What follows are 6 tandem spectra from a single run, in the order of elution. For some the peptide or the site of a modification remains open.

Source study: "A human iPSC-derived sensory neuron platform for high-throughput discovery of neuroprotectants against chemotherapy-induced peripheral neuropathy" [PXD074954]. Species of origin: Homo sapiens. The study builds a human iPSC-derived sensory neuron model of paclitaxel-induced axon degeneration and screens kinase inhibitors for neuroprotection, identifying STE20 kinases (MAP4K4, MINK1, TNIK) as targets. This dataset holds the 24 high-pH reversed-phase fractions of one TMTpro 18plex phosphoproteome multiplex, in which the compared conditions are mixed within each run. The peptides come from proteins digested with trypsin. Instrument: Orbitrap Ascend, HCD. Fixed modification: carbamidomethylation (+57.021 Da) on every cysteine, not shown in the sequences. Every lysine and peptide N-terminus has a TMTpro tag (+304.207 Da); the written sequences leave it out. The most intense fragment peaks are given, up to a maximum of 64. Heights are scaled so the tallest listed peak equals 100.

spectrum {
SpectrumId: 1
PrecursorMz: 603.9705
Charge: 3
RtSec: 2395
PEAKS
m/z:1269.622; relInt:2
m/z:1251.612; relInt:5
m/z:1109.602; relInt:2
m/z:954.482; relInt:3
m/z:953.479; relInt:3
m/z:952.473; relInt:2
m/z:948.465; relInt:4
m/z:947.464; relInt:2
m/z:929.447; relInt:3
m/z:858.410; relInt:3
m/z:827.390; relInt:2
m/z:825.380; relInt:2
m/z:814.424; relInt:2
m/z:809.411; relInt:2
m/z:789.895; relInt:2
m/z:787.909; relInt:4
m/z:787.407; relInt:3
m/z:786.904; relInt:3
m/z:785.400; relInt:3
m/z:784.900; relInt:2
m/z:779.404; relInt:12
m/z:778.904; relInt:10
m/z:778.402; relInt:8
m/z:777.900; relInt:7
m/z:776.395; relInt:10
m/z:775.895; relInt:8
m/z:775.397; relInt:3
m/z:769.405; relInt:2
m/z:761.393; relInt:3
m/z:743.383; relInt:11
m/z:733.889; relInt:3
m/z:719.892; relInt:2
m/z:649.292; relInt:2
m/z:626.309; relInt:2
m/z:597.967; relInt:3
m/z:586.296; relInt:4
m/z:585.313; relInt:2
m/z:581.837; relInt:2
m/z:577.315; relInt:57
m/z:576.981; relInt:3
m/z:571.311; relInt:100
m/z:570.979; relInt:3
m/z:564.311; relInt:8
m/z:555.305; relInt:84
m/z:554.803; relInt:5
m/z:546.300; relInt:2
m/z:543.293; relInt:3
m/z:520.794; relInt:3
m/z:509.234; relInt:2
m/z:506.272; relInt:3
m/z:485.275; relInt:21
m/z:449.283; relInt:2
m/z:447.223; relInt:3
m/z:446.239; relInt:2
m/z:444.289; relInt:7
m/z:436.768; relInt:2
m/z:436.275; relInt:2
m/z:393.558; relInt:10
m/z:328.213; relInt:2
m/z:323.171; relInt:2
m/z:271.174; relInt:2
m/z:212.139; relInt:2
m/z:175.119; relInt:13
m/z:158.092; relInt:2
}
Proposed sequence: RPPQADAS[Phospho]PPYAR (prob. 0.99)
Mods: phosphorylation on S8
Formula: C70[13C]7H122N21[15N]2O25P
What each peak is:
- 158.092: y1-NH3
- 175.119: y1
- 271.174: b2-NH3++
- 323.171: internal PPQ
- 328.213: b3++
- 485.275: b6++
- 506.272: y4
- 509.234: internal PPQAD
- 520.794: b7++
- 555.305: b8-H3PO4++
- 571.311: parent-H3PO4+++
- 586.296: y5-NH3
- 597.967: parent-H2O+++
- 626.309: y12-H3PO4++
- 733.889: b11-H3PO4++
- 743.383: y7-H3PO4
- 769.405: b12-H3PO4++
- 858.410: y8-H3PO4
- 929.447: y9-H3PO4
- 1109.602: b8-H3PO4
- 1251.612: y12-H3PO4

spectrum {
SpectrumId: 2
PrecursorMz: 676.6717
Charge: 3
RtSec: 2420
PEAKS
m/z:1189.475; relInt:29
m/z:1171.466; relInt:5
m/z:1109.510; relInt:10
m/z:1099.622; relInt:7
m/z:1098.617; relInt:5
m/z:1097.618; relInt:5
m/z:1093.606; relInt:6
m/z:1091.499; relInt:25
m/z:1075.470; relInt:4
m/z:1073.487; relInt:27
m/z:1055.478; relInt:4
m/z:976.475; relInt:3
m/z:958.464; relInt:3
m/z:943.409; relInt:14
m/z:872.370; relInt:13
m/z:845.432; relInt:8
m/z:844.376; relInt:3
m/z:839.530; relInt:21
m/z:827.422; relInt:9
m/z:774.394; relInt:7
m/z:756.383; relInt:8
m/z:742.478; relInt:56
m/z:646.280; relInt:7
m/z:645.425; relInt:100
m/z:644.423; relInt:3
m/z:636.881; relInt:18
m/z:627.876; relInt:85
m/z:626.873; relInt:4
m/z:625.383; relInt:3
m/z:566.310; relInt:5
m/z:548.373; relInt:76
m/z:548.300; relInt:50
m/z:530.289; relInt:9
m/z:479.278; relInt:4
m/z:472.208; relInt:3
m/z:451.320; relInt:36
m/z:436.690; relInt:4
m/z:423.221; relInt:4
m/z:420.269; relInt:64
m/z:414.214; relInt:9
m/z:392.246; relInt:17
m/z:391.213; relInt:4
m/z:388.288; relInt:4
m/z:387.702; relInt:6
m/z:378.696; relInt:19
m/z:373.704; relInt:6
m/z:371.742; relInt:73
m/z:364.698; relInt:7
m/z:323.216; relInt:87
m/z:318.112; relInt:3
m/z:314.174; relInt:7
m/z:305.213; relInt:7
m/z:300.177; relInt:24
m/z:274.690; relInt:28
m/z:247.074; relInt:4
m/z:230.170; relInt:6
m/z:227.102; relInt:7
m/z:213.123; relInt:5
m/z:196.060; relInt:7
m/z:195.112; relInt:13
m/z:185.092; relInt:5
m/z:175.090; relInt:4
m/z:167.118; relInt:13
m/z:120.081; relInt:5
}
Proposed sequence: SSS[Phospho]PEAMDPPPPK (prob. 0.98)
Mods: phosphorylation on S3
Formula: C73[13C]14H141N16[15N]4O30PS
What each peak is:
- 167.118: internal PP-CO
- 195.112: internal PP
- 227.102: internal PE
- 247.074: internal MD
- 274.690: y2++
- 305.213: intact tag
- 318.112: internal AMD
- 323.216: y3++
- 371.742: y4++
- 392.246: b1
- 420.269: y5++
- 451.320: y1
- 479.278: b2
- 548.300: b3-H3PO4
- 548.373: y2
- 645.425: y3
- 646.280: b3
- 742.478: y4
- 774.394: b5-H3PO4
- 839.530: y5
- 844.376: a5
- 845.432: b6-H3PO4
- 872.370: b5
- 943.409: b6
- 976.475: b7-H3PO4
- 1091.499: b8-H3PO4
- 1171.466: b8-H2O
- 1189.475: b8

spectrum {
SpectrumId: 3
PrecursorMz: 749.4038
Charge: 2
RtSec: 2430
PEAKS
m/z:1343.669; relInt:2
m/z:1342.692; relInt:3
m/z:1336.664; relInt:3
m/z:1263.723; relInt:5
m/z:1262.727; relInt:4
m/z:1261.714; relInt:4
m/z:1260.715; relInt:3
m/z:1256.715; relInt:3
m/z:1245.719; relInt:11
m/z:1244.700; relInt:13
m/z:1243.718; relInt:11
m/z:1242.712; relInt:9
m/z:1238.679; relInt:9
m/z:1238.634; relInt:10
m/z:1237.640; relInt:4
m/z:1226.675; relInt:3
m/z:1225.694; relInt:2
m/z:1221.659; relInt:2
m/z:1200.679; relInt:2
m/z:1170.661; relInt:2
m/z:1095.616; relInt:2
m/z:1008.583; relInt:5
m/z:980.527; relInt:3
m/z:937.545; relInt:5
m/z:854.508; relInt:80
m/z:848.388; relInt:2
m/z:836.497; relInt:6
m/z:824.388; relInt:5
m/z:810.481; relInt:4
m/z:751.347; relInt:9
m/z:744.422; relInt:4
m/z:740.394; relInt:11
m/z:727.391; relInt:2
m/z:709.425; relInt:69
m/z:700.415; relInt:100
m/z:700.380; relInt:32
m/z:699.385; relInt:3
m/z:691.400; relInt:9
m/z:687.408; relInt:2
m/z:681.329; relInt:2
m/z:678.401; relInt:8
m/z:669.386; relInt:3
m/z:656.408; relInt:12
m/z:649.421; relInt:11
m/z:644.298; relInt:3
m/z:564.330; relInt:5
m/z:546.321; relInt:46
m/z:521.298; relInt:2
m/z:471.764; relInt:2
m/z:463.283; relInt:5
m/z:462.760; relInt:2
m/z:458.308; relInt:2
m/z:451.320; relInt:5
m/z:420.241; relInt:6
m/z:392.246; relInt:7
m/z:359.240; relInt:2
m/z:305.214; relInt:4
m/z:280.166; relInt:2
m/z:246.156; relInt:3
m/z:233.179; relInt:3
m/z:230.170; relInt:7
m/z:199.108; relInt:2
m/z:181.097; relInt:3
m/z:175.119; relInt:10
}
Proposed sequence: SAT[Phospho]PTPTVIAR (prob. 0.99)
Mods: phosphorylation on T3
Formula: C56[13C]7H110N15[15N]2O22P
What each peak is:
- 175.119: y1
- 181.097: internal PT-H2O
- 199.108: internal PT
- 246.156: y2
- 305.214: intact tag
- 359.240: y3
- 392.246: b1
- 458.308: y4
- 463.283: b2
- 546.321: b3-H3PO4
- 644.298: b3
- 656.408: y6
- 700.415: parent-H3PO4++
- 740.394: parent-H2O++
- 744.422: b5-H3PO4
- 824.388: b5-H2O
- 836.497: y8-H2O
- 854.508: y8
- 937.545: y9-H3PO4
- 1008.583: y10-H3PO4

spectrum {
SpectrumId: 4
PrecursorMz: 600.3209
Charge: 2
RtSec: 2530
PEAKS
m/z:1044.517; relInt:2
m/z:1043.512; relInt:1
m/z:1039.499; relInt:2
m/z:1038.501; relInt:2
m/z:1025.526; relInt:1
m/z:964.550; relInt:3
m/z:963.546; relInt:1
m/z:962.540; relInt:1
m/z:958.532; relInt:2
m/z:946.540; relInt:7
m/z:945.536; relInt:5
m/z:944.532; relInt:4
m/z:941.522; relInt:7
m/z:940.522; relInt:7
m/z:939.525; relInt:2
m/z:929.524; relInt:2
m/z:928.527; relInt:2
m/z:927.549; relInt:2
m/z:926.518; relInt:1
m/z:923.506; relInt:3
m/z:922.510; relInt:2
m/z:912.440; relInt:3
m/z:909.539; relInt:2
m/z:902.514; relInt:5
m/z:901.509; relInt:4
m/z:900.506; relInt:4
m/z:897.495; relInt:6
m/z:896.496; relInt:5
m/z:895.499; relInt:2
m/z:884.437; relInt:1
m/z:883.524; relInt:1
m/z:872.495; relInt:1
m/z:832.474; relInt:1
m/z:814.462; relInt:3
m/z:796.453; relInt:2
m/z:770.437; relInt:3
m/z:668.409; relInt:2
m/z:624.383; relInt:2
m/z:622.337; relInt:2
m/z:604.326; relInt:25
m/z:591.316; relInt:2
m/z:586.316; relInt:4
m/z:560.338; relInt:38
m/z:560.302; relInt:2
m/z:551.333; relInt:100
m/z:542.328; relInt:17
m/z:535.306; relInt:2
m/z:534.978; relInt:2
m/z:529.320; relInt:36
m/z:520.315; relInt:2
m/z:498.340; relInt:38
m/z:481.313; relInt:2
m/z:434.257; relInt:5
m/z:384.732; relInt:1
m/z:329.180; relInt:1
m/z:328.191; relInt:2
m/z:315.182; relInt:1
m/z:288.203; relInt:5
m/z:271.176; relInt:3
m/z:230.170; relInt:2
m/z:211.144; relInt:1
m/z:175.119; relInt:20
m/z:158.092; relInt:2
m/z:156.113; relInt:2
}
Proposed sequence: ETS[Phospho]PLLR (prob. 0.80) / ETS[Phospho]PLIR (prob. 0.20)
The I/L forms fit the peaks equally well.
What each peak is for the first candidate:
- 158.092: y1-NH3
- 175.119: y1
- 211.144: internal PL
- 271.176: y2-NH3
- 288.203: y2
- 434.257: b1
- 481.313: y4-NH3
- 498.340: y4
- 535.306: b2
- 551.333: parent-H3PO4++
- 591.316: parent-H2O++
- 604.326: b3-H3PO4
- 668.409: y6-H3PO4
- 814.462: b5-H3PO4
- 912.440: b5
- 927.549: b6-H3PO4
- 1025.526: b6

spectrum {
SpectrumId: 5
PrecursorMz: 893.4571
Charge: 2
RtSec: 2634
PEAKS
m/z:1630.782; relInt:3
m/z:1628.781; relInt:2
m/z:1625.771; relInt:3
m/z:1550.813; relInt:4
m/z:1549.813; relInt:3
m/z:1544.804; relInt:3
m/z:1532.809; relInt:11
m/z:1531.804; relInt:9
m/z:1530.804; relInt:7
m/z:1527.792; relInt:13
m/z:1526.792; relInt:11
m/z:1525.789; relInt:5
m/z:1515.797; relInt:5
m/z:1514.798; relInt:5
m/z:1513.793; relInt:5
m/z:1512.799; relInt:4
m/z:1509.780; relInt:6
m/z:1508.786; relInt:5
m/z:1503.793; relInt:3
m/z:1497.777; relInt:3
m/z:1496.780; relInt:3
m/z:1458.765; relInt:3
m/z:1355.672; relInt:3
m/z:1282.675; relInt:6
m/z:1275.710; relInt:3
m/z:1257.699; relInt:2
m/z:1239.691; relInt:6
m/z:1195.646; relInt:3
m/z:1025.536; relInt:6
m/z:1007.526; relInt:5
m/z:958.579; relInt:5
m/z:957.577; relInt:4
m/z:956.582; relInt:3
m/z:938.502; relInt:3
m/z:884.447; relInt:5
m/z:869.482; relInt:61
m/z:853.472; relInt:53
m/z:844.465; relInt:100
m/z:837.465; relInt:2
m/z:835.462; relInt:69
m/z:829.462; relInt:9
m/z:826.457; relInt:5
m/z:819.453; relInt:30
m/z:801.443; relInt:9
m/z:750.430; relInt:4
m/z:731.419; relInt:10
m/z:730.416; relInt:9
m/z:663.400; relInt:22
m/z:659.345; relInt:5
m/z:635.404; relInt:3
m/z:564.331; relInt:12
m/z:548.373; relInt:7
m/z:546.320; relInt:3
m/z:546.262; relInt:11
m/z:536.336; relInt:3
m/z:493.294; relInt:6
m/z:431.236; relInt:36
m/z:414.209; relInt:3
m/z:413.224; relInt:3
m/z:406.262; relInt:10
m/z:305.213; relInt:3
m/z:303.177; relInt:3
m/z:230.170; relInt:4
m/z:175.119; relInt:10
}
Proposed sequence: TSAVSS[Phospho]PLLDQQR (prob. 0.99)
Mods: phosphorylation on S6
Formula: C66[13C]7H126N19[15N]2O28P
What each peak is:
- 175.119: y1
- 303.177: y2
- 305.213: intact tag
- 406.262: b1
- 413.224: y3-H2O
- 414.209: y3-NH3
- 431.236: y3
- 493.294: b2
- 536.336: a3
- 546.262: y4
- 546.320: b3-H2O
- 564.331: b3
- 635.404: a4
- 659.345: y5
- 663.400: b4
- 750.430: b5
- 819.453: b6-H3PO4
- 844.465: parent-H3PO4++
- 869.482: y7
- 884.447: parent-H2O++
- 938.502: y8-H3PO4
- 1025.536: y9-H3PO4
- 1195.646: y11-H3PO4
- 1257.699: b10-H3PO4
- 1282.675: y12-H3PO4
- 1355.672: b10

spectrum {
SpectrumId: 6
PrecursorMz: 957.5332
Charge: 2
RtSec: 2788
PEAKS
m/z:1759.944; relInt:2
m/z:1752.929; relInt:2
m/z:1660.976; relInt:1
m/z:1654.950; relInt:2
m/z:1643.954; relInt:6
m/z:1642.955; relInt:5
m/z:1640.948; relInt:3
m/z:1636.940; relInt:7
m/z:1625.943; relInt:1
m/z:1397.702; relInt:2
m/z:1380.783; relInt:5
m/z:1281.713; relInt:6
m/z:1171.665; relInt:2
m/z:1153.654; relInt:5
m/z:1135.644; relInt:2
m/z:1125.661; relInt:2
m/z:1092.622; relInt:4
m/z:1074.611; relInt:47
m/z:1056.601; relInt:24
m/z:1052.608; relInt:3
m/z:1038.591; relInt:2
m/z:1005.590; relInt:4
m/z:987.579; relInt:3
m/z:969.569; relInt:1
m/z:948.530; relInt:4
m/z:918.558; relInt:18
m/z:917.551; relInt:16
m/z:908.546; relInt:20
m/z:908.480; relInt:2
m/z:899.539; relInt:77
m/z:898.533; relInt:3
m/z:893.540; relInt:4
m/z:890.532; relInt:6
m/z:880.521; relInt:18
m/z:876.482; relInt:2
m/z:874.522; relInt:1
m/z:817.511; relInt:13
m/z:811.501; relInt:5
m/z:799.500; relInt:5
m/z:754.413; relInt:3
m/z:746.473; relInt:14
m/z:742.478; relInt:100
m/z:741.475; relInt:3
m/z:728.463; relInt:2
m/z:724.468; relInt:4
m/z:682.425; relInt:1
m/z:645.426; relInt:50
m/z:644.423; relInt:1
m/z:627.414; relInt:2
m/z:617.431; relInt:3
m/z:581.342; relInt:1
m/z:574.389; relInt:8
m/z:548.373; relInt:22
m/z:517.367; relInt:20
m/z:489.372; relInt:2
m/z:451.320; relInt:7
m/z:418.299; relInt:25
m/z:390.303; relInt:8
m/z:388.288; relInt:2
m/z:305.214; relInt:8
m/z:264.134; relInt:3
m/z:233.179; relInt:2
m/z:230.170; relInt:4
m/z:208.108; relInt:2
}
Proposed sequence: LVGATATSS[Phospho]PPPK (prob. 0.99)
Mods: phosphorylation on S9
Formula: C70[13C]14H143N16[15N]4O27P
What each peak is:
- 305.214: intact tag
- 390.303: a1
- 418.299: b1
- 451.320: y1
- 489.372: a2
- 517.367: b2
- 548.373: y2
- 574.389: b3
- 617.431: a4
- 627.414: b4-H2O
- 645.426: b4
- 724.468: y4-H2O
- 728.463: b5-H2O
- 742.478: y4
- 746.473: b5
- 799.500: b6-H2O
- 811.501: y5-H3PO4
- 817.511: b6
- 898.533: y6-H3PO4
- 908.546: parent-H3PO4++
- 918.558: b7
- 948.530: parent-H2O++
- 987.579: b8-H2O
- 1005.590: b8
- 1074.611: b9-H3PO4
- 1171.665: b10-H3PO4
- 1397.702: y11